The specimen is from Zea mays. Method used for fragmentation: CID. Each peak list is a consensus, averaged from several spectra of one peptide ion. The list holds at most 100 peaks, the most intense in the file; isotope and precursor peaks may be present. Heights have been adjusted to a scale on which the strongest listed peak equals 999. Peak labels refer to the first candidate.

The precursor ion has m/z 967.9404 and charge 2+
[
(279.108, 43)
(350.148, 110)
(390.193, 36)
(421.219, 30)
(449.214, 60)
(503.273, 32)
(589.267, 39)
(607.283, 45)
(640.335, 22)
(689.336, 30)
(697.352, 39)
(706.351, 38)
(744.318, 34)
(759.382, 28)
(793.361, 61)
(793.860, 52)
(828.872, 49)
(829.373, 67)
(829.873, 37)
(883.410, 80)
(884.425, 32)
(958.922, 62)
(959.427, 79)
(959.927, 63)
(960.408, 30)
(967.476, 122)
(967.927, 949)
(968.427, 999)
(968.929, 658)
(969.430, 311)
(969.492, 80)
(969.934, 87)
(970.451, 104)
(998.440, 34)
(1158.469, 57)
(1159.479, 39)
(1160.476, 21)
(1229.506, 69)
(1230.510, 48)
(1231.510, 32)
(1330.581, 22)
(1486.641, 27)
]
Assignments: y3 +NEK at 390.193, y4 +L at 503.273, y5 +H at 640.335, y6 +G at 697.352, y8 +GE at 883.410, y9 +D at 998.440, y10 +C[Carbamidomethyl] at 1158.469, y11 +A at 1229.506, y14 +GTV at 1486.641, y15^2+ +V at 793.361, y16^2+ +A at 828.872, b2 +MF at 279.108, b3 +A at 350.148, b4 +V at 449.214, b6 +GT at 607.283, b7 +V at 706.351, b6-H2O at 589.267, b8-H2O at 759.382, a4 at 421.219, prec-H2O^2+ at 958.922, prec^2+ at 967.927, y15^2+ isotope at 793.860, y16^2+ isotope at 829.373, y16^2+ 2nd isotope at 829.873, y8 isotope at 884.425, prec-H2O^2+ isotope at 959.427, prec-H2O^2+ 2nd isotope at 959.927, prec^2+ isotope at 968.427, prec^2+ 2nd isotope at 968.929, prec^2+ 3rd isotope at 969.430, y10 isotope at 1159.479, y10 2nd isotope at 1160.476, y11 isotope at 1230.510, y11 2nd isotope at 1231.510
Top candidate: MFAVGTVAC[Carbamidomethyl]DGEGHLNEK
ID confidence: near certain
Competing matches: none in contention
PTMs: carbamidomethylation on C9 | Formula: C81H127N23O28S2 | Calculated mass: 1933.8662 Da | Residues whose order the peaks leave open: M1-F2, G5-T6, G11-E12, N16-K18